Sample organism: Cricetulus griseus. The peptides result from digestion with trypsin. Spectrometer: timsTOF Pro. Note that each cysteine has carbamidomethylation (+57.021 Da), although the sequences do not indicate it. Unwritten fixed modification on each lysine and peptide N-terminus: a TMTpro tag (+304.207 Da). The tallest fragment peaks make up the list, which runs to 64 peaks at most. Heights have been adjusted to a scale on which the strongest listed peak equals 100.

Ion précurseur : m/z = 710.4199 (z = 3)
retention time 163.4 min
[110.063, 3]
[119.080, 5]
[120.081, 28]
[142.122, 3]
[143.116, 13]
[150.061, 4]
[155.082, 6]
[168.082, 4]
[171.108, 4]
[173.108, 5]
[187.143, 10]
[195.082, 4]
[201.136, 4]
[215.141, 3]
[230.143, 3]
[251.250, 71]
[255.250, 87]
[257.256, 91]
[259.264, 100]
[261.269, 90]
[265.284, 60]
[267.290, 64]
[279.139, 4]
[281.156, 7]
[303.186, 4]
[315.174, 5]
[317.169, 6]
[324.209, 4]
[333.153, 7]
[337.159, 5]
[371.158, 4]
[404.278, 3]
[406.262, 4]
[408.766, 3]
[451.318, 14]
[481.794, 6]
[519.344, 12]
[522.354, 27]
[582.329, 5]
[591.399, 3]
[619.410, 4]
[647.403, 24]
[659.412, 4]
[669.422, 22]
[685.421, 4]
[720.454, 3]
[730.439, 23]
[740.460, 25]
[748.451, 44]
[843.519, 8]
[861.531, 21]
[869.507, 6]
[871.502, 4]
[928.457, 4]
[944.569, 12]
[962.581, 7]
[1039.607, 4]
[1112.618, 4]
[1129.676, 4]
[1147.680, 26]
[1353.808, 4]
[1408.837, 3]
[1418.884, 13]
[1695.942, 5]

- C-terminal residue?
  Lysine (K)

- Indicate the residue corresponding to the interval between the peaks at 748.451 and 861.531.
  The residue matching the gap of 113.080 is leucine or isoleucine (L/I), residue mass 113.084.

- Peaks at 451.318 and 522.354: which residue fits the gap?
  The interval measures 71.036 and matches alanine (A), residue mass 71.037.

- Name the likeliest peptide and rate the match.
  - TLQTLTQGLEAFAK, probability 99%

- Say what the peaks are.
  748.451 b4; 120.081 Imm-F; 522.354 y2; 740.460 y4; 647.403 b3; 730.439 b4-H2O; 669.422 y3; 861.531 b5; 451.318 y1; 944.569 b6-H2O; 519.344 b2; 843.519 b5-H2O; 962.581 b6; 869.507 y5; 406.262 b1; 619.410 a3; 1039.607 y7; 720.454 a4

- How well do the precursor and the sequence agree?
  Calculation gives m/z 710.4202, hence an error of -0.5 ppm.

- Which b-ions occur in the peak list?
  b1, b2, b3, b4, b5 and b6.